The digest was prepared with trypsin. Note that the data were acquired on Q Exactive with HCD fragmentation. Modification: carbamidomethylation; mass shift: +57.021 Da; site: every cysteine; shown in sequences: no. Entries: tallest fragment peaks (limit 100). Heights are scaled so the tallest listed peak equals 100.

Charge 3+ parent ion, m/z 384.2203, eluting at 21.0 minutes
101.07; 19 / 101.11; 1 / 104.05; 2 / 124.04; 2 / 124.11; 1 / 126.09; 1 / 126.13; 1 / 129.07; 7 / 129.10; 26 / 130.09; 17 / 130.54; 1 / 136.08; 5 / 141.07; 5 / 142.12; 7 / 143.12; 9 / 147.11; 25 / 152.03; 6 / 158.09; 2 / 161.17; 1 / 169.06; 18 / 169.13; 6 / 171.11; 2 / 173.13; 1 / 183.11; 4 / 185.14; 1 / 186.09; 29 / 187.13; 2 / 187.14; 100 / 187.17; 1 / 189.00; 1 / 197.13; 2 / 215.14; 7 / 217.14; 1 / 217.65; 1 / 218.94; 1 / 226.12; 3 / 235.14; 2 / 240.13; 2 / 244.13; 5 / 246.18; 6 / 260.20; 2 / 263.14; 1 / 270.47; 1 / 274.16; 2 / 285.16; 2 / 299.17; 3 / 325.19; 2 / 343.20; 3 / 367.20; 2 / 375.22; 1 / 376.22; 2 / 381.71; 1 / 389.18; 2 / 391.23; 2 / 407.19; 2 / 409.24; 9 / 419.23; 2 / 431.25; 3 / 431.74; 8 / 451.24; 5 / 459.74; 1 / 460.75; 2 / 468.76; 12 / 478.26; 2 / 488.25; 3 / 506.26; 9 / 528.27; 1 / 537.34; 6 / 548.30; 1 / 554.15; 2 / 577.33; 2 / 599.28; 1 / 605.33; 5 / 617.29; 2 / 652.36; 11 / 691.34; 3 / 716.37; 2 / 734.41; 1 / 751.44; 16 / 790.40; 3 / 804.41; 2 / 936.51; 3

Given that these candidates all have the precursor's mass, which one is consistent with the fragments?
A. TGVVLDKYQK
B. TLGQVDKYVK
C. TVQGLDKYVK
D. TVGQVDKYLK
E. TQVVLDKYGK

B (TLGQVDKYVK). Ion types: b and y; matched: 1 for A, 10 for B, 5 for C, 2 for D and 2 for E.

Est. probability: 0.99
Ions assigned:
101.07 → imm. Q
101.11 → imm. K
129.10 → y1-H2O
130.09 → y1-NH3
136.08 → imm. Y
143.12 → int. LG-CO
147.11 → y1
158.09 → int. GQ-CO
171.11 → int. LG
186.09 → int. GQ
187.14 → a2
197.13 → b2-H2O
215.14 → b2
235.14 → int. YV-CO
244.13 → int. DK
246.18 → y2
263.14 → int. YV
285.16 → int. GQV
299.17 → int. LGQ
343.20 → int. VDK
376.22 → y6^2
391.23 → y3-H2O
407.19 → int. DKY
409.24 → y3
431.25 → y7-H2O^2
431.74 → y7-NH3^2
468.76 → y8^2
506.26 → int. VDKY
537.34 → y4
652.36 → y5
734.41 → y6-NH3
751.44 → y6
936.51 → y8